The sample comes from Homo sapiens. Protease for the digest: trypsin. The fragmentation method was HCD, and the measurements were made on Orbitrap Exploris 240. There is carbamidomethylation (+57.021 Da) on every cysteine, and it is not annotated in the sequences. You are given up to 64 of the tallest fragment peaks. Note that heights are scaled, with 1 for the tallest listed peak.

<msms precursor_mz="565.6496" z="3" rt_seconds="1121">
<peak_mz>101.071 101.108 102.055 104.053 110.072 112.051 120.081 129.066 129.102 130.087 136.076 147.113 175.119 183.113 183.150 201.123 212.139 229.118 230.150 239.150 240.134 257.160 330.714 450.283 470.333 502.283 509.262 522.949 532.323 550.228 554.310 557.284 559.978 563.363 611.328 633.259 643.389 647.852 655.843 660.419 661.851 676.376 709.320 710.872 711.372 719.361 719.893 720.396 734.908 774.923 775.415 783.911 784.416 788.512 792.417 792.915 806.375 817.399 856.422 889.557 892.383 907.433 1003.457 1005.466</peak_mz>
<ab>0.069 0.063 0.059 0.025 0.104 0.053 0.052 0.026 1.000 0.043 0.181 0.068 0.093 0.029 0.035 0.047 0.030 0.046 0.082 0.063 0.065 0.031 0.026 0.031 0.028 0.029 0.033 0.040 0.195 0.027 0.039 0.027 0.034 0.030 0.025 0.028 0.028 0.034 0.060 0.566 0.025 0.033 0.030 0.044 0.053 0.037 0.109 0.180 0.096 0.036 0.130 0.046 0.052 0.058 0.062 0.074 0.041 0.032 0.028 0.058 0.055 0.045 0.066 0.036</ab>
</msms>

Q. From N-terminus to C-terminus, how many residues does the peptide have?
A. Length: 15 residues.

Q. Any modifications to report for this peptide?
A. Nope.

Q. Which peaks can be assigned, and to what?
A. 147.113 -> y1, 450.283 -> y3, 563.363 -> y4, 660.419 -> y5, 330.714 -> y5++, 788.512 -> y6, 889.557 -> y7, 676.376 -> y12++, 719.893 -> y13++, 783.911 -> y14++, 522.949 -> y14+++, 257.160 -> b2, 806.375 -> b8, 907.433 -> b9, 774.923 -> b14++, 129.102 -> y1-H2O, 130.087 -> y1-NH3, 643.389 -> y5-NH3, 711.372 -> y13-NH3++, 775.415 -> y14-NH3++, 239.150 -> b2-H2O, 240.134 -> b2-NH3, 120.081 -> b2-H2O++, 509.262 -> b10-H2O++, 101.108 -> a1, 559.978 -> precursor-NH3+++, 101.071 -> imm. Q, 136.076 -> imm. Y, 720.396 -> y13++ M+1, 784.416 -> y14++ M+1

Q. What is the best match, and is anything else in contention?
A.
  KQSGYGGQTKPIFRK: 0.99